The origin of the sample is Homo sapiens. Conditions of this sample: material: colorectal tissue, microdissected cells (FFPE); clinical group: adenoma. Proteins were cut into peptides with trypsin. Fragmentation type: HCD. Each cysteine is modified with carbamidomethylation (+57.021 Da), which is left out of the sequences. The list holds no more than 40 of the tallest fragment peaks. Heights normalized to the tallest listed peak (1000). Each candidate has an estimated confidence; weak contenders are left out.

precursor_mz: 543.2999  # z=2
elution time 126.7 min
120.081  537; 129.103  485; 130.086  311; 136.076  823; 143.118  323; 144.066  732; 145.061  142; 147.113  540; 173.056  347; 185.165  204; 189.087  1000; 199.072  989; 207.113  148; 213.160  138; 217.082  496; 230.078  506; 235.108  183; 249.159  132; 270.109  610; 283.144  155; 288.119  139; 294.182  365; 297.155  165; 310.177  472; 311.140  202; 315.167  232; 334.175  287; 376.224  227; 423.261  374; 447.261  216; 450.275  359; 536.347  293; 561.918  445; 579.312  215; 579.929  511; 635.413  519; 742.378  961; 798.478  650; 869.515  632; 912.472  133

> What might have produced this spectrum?
DTAYVLLYK (prob. 99%)

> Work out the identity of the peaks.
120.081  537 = ?; 129.103  485 = y(1)-H2O; 130.086  311 = y(1)-NH3; 136.076  823 = imm(Y); 143.118  323 = ?; 144.066  732 = ?; 145.061  142 = ?; 147.113  540 = y(1); 173.056  347 = ?; 185.165  204 = internal-VL-CO; 189.087  1000 = a(2); 199.072  989 = b(2)-H2O; 207.113  148 = internal-AY-CO; 213.160  138 = internal-VL; 217.082  496 = b(2); 230.078  506 = ?; 235.108  183 = internal-AY; 249.159  132 = ?; 270.109  610 = b(3)-H2O; 283.144  155 = ?; 288.119  139 = b(3); 294.182  365 = ?; 297.155  165 = ?; 310.177  472 = y(2); 311.140  202 = ?; 315.167  232 = ?; 334.175  287 = internal-AYV; 376.224  227 = internal-YVL; 423.261  374 = y(3); 447.261  216 = internal-AYVL; 450.275  359 = ?; 536.347  293 = y(4); 561.918  445 = ?; 579.312  215 = ?; 579.929  511 = ?; 635.413  519 = y(5); 742.378  961 = ?; 798.478  650 = y(6); 869.515  632 = y(7); 912.472  133 = ?

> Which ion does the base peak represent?
Ion: a(2). m/z: 189.087. Corresponds to the first 2 residues (DT), charge 1+, minus CO.

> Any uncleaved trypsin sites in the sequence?
Missed sites: 0.

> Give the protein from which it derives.
Ubiquitin carboxyl-terminal hydrolase 38 (USP38, Q8NB14), residues 939 to 947.

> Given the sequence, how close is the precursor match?
The m/z calculates to 543.2975, so the error is +4.4 ppm.